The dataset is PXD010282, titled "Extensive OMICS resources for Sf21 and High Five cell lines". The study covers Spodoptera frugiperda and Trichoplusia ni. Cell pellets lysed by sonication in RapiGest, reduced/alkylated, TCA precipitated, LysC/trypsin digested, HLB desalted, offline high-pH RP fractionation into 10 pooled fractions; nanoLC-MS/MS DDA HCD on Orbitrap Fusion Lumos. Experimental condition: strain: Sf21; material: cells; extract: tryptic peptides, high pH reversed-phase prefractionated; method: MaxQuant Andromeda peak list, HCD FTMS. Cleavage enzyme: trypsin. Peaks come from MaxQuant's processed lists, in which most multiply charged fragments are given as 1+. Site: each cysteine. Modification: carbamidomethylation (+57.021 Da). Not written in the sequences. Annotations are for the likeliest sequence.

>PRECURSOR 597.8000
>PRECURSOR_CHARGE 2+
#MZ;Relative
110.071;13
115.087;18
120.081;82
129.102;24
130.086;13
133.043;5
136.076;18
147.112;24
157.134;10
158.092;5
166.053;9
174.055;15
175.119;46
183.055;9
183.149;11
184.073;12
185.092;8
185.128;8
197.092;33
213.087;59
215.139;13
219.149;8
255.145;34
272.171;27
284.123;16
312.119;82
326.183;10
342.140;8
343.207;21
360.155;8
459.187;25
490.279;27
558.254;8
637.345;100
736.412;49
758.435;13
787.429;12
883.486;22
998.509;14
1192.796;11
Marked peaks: {"y1 +R": 175.119, "y2 +P": 272.171, "y3 +A": 343.207, "y4 +F": 490.279, "y5 +F": 637.345, "y6 +V": 736.412, "y7 +F": 883.486, "y8 +D": 998.509, "b2 +(fo)-AP": 197.092, "b3 +D": 312.119, "b4 +F": 459.187, "b5 +V": 558.254, "y1-NH3": 158.092, "y2-NH3": 255.145, "y3-NH3": 326.183, "a3": 284.123, "PD-CO internal": 185.092, "PD internal": 213.087, "PDF internal": 360.155, "imm. F": 120.081}
Match: (fo)-APDFVFFAPR
Confidence in the match: 90%
Lower-ranked matches: none close
Modified residues: formylation on the N-terminus
Theoretical neutral mass: 1193.5869 Da
Explained intensity: 73%
Cleavages seen: 8 of 9
Observed mass: 1193.585 Da
Residues the ladder does not order: A1-P2